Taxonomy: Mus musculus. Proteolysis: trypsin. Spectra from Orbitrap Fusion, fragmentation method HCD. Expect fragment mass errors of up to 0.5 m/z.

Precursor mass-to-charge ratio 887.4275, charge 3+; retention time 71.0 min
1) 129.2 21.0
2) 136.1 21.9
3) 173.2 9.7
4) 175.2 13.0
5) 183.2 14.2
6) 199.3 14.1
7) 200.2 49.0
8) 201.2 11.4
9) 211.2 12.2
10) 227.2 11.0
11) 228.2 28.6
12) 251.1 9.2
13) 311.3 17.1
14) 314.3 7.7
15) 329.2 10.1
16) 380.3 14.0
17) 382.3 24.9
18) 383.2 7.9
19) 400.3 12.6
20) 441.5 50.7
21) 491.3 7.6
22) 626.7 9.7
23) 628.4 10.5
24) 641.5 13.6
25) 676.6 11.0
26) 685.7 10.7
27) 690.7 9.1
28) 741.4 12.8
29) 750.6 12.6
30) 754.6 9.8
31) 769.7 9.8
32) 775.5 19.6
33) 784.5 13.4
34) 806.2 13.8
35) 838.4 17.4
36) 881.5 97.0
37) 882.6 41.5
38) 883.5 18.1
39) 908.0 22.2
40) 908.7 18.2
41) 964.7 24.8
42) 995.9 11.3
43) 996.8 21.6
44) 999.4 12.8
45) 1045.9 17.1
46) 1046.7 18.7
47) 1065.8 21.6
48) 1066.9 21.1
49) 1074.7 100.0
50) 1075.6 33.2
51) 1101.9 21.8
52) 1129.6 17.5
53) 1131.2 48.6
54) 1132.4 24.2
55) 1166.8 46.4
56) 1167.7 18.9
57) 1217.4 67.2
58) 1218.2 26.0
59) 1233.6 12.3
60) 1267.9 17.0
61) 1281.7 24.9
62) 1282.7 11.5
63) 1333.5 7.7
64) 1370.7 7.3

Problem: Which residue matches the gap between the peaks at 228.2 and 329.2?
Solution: Difference 101.0, in line with threonine (T) (residue mass 101.0).

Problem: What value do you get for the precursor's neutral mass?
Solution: A neutral mass of 2659.261 Da follows from (m/z − 1.00728) × 3.

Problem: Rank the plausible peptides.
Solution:
#1 NLTAIGYIWEEHTIEDHFQTSR (0.99)

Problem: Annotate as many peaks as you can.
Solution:
136.1 imm Y
175.2 y1
200.2 a2
211.2 b2-NH3
228.2 b2
311.3 b3-H2O
329.2 b3
382.3 b4-H2O
400.3 b4
491.3 y4
685.7 y11^2
750.6 y12^2
754.6 y18^3
775.5 y6
881.5 p-H2O^3
908.0 y14^2
964.7 y15^2
1045.9 y16^2
1074.7 y17^2
1131.2 y18^2
1166.8 y19^2
1217.4 y20^2
1233.6 y10
1370.7 y11